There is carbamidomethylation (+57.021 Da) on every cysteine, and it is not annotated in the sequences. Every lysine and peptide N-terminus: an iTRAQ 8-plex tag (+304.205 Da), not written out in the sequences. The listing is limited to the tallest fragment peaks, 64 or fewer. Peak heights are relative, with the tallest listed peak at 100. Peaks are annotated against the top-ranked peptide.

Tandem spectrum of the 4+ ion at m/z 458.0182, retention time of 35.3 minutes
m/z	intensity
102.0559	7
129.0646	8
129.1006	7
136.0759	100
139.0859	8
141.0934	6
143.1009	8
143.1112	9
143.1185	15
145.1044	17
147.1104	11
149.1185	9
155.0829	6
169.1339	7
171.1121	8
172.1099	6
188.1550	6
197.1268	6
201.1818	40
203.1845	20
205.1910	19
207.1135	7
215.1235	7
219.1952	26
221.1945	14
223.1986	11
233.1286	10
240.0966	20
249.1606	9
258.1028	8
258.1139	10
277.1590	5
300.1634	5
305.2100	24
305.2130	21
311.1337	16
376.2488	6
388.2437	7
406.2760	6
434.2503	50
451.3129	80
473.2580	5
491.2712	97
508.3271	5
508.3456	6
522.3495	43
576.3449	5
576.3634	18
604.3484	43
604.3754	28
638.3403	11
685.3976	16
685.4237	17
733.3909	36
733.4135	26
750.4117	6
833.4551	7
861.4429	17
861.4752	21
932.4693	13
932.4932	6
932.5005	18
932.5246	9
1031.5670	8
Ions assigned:
- immonium E, 102.06
- immonium Y, 136.08
- internal GL-CO, 143.12
- internal GL, 171.11
- tag ion, 305.21
- b1, 434.25
- y1, 451.31
- b2-H2O, 473.26
- b2, 491.27
- y2, 522.35
- a3, 576.36
- y8-H2O^2, 604.35
- y3, 685.42
- b4, 733.41
- b5, 861.48
- b6, 932.50
- b7, 1031.57
Top hit: EGLEQAVLYAK
Chance of being right: 99%
Modifications: only the fixed ones
Precursor mass error: -6.5 ppm
Share of listed intensity explained: 51%
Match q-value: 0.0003
Protein: Hydroxypyruvate isomerase (putative) (HYI, A0ABI8AF89)
Position in protein: 88-98
Organism: Felis catus

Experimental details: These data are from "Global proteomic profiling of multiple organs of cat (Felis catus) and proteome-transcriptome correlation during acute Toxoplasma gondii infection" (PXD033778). Organism(s): Felis catus. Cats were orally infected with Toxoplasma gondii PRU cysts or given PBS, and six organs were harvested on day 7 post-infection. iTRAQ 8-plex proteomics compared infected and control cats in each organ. Digest: trypsin. For these measurements the instrument was TripleTOF 5600.